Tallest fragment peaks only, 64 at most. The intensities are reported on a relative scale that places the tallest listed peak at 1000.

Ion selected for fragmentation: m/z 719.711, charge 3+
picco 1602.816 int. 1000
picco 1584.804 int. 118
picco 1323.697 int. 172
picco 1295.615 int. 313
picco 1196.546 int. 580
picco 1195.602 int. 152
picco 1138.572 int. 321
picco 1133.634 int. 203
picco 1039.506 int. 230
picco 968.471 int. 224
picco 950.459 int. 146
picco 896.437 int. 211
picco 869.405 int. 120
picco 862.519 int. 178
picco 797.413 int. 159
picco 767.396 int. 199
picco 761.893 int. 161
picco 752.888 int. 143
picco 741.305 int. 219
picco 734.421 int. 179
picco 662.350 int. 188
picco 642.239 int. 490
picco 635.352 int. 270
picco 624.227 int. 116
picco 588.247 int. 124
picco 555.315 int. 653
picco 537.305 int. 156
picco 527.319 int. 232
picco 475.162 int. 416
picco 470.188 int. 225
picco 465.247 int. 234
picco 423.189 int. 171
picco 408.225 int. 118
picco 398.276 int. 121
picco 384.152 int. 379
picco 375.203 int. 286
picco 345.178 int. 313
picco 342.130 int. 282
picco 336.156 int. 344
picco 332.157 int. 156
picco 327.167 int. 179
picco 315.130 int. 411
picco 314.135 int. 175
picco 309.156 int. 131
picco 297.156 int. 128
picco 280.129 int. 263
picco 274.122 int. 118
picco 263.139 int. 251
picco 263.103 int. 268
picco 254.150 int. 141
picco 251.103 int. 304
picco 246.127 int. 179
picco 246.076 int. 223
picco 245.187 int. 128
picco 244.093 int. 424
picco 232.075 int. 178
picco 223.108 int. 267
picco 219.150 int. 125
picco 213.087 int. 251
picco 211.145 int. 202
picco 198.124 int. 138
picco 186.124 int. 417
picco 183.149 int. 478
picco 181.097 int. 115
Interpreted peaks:
- 280.129: y2 +NF
- 408.225: y3 +K
- 465.247: y4 +G
- 635.352: y6 +AV
- 734.421: y7 +V
- 862.519: y8 +K
- 1133.634: y11 +GDV
- 1602.816: y15
- 345.178: b3 +KSE
- 555.315: b5 +PI
- 767.396: b7 +PD
- 896.437: b8 +E
- 1196.546: b11 +QGD
- 1295.615: b12 +V
- 761.893: b14++ +KV
- 797.413: b15++ +A
- 263.103: y2-NH3
- 1584.804: y15-H2O
- 198.124: b2-H2O
- 327.167: b3-H2O
- 537.305: b5-H2O
- 752.888: b14-H2O++
- 527.319: a5
- 314.135: internal SEP
- 315.130: internal EQG
- 342.130: internal PDE
- 398.276: internal VKVA
- 470.188: internal PDEQ
- 642.239: internal PDEQGD
Proposed sequence: KSEPIPDEQGDVKVAVGKNF, probability 99%
Mods: none
Calculated monoisotopic mass: 2156.1113 Da
Cleavages seen: 13 of 19
Measured neutral mass: 2156.111 Da
Specificity: one end was not made by the enzyme
Residues the ladder does not order: K1-E3, P4-I5, P6-D7, G10-D11, N19-F20

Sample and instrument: The sample was prepared from Caenorhabditis elegans. The study asks whether the disordered C-terminal domain of the synaptonemal complex protein SYP-4 carries phosphorylation sites that regulate meiotic crossovers in C. elegans. HA-tagged SYP-4 was immunoprecipitated from meiotic nuclei of synchronised young adults (three biological replicates; two trypsin-digested, one chymotrypsin-digested) and analysed for phosphosites. There are no treatment or genotype comparisons. Sample details: strain: syp-4::ha(ie29); gfp::cosa-1(meIs8); genotype: HA-tagged SYP-4, GFP-tagged COSA-1; material: meiotic nuclei from germline; time: young adult (48 hours after L1); medium: peptone-enriched nematode growth medium with E. coli OP50; treatment: bait: anti-HA antibody (SYP-4::HA); extract: anti-HA immunoprecipitation, in-gel digestion. Proteolysis: chymotrypsin.